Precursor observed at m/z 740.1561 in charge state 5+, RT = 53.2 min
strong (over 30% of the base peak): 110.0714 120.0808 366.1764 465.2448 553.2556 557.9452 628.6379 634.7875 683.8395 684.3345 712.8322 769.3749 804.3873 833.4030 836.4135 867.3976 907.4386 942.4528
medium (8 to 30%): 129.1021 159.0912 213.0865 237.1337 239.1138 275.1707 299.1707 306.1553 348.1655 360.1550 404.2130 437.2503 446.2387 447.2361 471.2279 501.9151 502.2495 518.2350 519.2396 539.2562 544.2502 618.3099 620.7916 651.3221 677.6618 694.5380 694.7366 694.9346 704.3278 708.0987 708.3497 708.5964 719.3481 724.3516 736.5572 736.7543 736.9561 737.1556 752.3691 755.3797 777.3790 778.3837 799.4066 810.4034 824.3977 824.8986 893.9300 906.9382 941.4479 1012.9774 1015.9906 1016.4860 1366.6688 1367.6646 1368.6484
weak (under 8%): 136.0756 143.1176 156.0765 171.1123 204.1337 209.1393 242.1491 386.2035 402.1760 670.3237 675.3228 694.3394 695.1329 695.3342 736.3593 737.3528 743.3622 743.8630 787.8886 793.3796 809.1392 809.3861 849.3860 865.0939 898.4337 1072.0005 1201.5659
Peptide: LDHVWTDTHYVGLQFPDPAHPNTLHWVDEAGK picked at isotope +1 (0.90)
Mods: none | Chemical formula: C170H239N45O49 | From protein: Transferrin receptor protein 2 (TFR2, Q9UP52) | Residues whose order the peaks leave open: L1-D2, T8-H9, V11-G12, P21-L24, G31-K32
Annotated peaks: 204.1337 is y2; 275.1707 is y3; 404.2130 is y4; 519.2396 is y5; 618.3099 is y6; 804.3873 is y7; 941.4479 is y8; 471.2279 is y8++; 1366.6688 is y12; 683.8395 is y12++; 501.9151 is y13+++; 787.8886 is y14++; 836.4135 is y15++; 557.9452 is y15+++; 893.9300 is y16++; 942.4528 is y17++; 628.6379 is y17+++; 1015.9906 is y18++; 677.6618 is y18+++; 694.3394 is y30^5; 366.1764 is b3; 465.2448 is b4; 651.3221 is b5; 752.3691 is b6; 867.3976 is b7; 553.2556 is b9++; 634.7875 is b10++; 712.8322 is b12++; 769.3749 is b13++; 833.4030 is b14++; 906.9382 is b15++; 1012.9774 is b17++; 129.1021 is y1-H2O; 386.2035 is y4-H2O; 743.3622 is y13-H2O++; 743.8630 is y13-NH3++; 348.1655 is b3-H2O; 447.2361 is b4-H2O; 849.3860 is b7-H2O; 544.2502 is b9-H2O++; 675.3228 is b11-H2O++; 824.3977 is b14-H2O++; 437.2503 is a4; 736.3593 is prec-H2O^5; 736.5572 is prec-NH3^5; 143.1176 is GL-CO internal; 171.1123 is GL internal; 209.1393 is HV-CO internal; 213.0865 is PD internal; 237.1337 is HV internal; 239.1138 is TH internal; 242.1491 is LQ internal; 299.1707 is GLQ internal; 306.1553 is PAH internal; 360.1550 is FPD internal; 402.1760 is THY internal; 446.2387 is GLQF internal; 518.2350 is PDPAH internal; 110.0714 is imm H; 120.0808 is imm F; 136.0756 is imm Y; 159.0912 is imm W; 502.2495 is y13+++ isotope; 694.5380 is y30^5 isotope; 694.7366 is y30^5 2nd isotope; 694.9346 is y30^5 3rd isotope; 736.7543 is prec-NH3^5 isotope; 736.9561 is prec-NH3^5 2nd isotope; 737.1556 is prec-NH3^5 3rd isotope; 824.8986 is b14-H2O++ isotope; 907.4386 is b15++ isotope; 1016.4860 is y18++ isotope; 1367.6646 is y12 isotope

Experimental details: This one is from Homo sapiens. Digestion protease: trypsin. Fragmented using HCD.